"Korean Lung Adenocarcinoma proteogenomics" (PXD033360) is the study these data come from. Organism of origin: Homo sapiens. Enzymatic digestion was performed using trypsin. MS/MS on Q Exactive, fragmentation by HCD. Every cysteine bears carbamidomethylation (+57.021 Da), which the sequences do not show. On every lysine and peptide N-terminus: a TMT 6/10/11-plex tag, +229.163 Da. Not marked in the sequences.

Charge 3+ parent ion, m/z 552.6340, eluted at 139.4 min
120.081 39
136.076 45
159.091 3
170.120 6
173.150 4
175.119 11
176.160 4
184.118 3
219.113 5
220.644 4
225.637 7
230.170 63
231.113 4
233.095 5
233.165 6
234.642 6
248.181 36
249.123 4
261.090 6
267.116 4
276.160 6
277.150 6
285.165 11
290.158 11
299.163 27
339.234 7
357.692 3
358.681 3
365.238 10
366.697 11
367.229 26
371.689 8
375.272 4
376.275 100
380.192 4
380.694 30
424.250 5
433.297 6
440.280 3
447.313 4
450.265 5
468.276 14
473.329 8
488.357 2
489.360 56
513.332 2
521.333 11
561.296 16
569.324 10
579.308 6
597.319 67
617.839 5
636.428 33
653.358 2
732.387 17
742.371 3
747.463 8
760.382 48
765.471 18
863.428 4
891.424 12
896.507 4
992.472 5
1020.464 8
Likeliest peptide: HTEYMEFLK
Confidence: 99%
Protein: cGMP-dependent protein kinase 1 (PRKG1, Q13976); Position in protein: 209-217; Protein's organism: Homo sapiens
Labelled peaks: {"immonium F": 120.081, "immonium Y": 136.076, "b1^2+": 184.118, "b2-18^2+": 225.637, "tag ion": 230.170, "internal ME-28": 233.095, "b2^2+": 234.642, "internal ME": 261.090, "b3-18^2+": 290.158, "b3^2+": 299.163, "a1": 339.234, "b1": 367.229, "b4-18^2+": 371.689, "y1": 376.275, "b4^2+": 380.694, "a2": 440.280, "b2-18": 450.265, "b2": 468.276, "y2": 489.360, "a3": 569.324, "b3-18": 579.308, "b3": 597.319, "y3": 636.428, "a4": 732.387, "b4-18": 742.371, "y4-18": 747.463, "b4": 760.382, "y4": 765.471, "a5": 863.428, "b5": 891.424, "y5": 896.507, "a6": 992.472, "b6": 1020.464}